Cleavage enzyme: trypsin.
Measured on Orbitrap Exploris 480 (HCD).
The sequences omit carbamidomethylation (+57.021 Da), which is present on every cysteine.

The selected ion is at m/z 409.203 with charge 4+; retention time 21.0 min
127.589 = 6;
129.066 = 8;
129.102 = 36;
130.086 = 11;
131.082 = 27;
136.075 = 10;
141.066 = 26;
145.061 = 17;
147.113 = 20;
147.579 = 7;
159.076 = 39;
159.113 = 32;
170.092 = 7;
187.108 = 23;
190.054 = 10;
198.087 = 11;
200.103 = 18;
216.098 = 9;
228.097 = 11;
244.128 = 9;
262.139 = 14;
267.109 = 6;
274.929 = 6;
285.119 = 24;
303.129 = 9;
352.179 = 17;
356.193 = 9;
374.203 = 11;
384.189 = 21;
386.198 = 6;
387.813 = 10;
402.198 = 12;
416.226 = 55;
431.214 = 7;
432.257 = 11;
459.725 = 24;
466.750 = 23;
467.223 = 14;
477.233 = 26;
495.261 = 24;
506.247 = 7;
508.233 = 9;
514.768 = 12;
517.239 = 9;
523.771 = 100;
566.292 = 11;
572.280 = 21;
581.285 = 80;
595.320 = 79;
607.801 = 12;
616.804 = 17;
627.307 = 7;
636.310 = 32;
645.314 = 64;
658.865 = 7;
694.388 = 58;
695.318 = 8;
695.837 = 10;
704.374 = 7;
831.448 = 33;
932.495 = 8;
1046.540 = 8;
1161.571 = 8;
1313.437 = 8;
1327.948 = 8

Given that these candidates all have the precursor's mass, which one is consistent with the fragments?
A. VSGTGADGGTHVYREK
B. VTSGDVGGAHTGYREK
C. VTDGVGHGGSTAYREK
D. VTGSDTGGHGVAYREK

The peptide is VSGTGADGGTHVYREK (A). Looking at matched b and y ions, we get 19 for A, 4 for B, 3 for C and 4 for D.

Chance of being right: 0.99
Peak labels: 523.771: y9^2, 581.285: y10^2, 595.320: y4, 645.314: y12^2, 694.388: y5, 416.226: y6^2, 159.076: internal GT, 129.102: y1-H2O, 831.448: y6, 636.310: y12-H2O^2, 159.113: a2, 131.082: internal GT-CO, 141.066: internal GT-H2O, 495.261: y8^2, 187.108: b2, 466.750: y7^2, 384.189: b5-H2O, 572.280: y10-H2O^2, 147.113: y1, 145.061: internal SG, 616.804: y11^2, 607.801: y11-H2O^2, 402.198: b5, 514.768: y9-H2O^2, 130.086: y1-NH3, 374.203: a5, 432.257: y3, 198.087: internal GTG-H2O, 136.075: imm Y, 695.837: y13^2, 216.098: internal GTG, 244.128: b3, 303.129: internal SGTG, 1046.540: y9, 1161.571: y10, 129.066: internal GA, 932.495: y7